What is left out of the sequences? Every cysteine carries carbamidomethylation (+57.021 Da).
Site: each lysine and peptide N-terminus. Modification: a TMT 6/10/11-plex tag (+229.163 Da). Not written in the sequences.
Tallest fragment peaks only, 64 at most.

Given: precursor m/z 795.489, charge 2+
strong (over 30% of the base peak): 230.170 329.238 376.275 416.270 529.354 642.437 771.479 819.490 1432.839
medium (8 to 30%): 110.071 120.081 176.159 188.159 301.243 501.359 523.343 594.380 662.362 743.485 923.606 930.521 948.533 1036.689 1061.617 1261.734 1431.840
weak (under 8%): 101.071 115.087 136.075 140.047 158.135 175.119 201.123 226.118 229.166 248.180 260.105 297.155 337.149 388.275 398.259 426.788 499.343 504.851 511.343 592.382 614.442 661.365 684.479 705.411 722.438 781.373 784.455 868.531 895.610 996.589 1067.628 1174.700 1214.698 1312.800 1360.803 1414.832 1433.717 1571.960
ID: VSIIEPQAFK - 99%
PTMs: only the fixed ones
Calculated monoisotopic mass: 1588.9594 Da
Intensity explained: 77%
Bond coverage: 9 of 9
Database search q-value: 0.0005
Precursor neutral mass: 1588.963 Da
Fragment annotation: whole tag (230.170), y5+ (819.490), b5+ (771.479), b3+ (529.354), b1+ (329.238), b2+ (416.270), y1+ (376.275), b4+ (642.437), a1+ (301.243), y2+ (523.343), y6+ (948.533), y9+ (1261.734), y3+ (594.380), y7+ (1061.617), a3+ (501.359), y6-H2O+ (930.521), a5+ (743.485), immonium F (120.081), b3-H2O+ (511.343), b7+ (996.589), y8+ (1174.700), int(PQA) (297.155), int(PQ) (226.118), b8+ (1067.628), b2-H2O+ (398.259), y4+ (722.438), int(SI) (201.123), a4+ (614.442), immonium Q (101.071), b9+ (1214.698), a2+ (388.275), y4-NH3+ (705.411), b6+ (868.531)

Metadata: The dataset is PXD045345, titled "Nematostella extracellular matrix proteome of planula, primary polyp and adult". The sample is from Nematostella vectensis. Sample details: material: decellularized mesoglea (extracellular matrix). The protease here was trypsin. MS used: Q Exactive.